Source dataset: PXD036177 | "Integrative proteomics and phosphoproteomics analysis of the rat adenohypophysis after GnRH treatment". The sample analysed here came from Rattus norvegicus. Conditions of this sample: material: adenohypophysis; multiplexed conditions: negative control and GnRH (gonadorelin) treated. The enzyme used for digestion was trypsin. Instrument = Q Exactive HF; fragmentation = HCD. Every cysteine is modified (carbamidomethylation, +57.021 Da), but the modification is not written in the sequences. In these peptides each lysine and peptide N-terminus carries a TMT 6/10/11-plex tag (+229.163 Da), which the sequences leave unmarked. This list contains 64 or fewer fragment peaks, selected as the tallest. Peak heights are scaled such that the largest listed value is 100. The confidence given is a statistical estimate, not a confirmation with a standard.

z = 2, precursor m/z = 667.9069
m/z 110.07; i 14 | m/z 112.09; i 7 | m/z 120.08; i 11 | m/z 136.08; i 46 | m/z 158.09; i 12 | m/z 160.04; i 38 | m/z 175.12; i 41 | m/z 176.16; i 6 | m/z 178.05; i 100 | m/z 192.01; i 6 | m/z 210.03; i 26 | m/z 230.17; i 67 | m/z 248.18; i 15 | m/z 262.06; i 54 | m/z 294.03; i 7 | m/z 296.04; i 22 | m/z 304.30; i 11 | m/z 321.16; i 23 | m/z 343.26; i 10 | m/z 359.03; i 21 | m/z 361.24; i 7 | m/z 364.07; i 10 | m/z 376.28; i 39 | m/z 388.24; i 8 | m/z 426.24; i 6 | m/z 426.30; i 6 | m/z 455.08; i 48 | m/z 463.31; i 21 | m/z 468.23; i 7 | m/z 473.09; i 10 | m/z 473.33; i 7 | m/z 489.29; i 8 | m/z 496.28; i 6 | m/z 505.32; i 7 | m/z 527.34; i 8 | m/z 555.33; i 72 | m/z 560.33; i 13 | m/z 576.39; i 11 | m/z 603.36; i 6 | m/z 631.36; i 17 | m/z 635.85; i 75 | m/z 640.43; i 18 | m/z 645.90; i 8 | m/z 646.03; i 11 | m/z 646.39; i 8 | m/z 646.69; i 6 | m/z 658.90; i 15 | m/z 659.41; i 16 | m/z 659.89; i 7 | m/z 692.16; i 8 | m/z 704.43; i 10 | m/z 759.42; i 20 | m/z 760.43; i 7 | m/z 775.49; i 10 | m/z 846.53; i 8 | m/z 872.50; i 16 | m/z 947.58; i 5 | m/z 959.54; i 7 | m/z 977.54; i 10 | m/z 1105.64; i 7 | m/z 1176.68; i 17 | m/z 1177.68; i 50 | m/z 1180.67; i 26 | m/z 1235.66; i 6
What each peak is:
376.28 y1 +K
463.31 y2 +S
576.39 y3 +L
775.49 y5 +AQ
846.53 y6 +A
947.58 y7 +T
388.24 b2 +GT
489.29 b3 +T
560.33 b4 +A
631.36 b5 +A
759.42 b6 +Q
872.50 b7 +L
959.54 b8 +S
658.90 precursor-H2O++
230.17 intact tag
Possible sequences:
1. GTTAAQLSK (0.99)
Modifications: only the fixed ones | Monoisotopic mass: 1333.7971 Da | Matched intensity: 22% | Cleavages seen: 7 of 8 | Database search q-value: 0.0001 | Observed mass: 1333.799 Da | Order taken from the database: G1-T2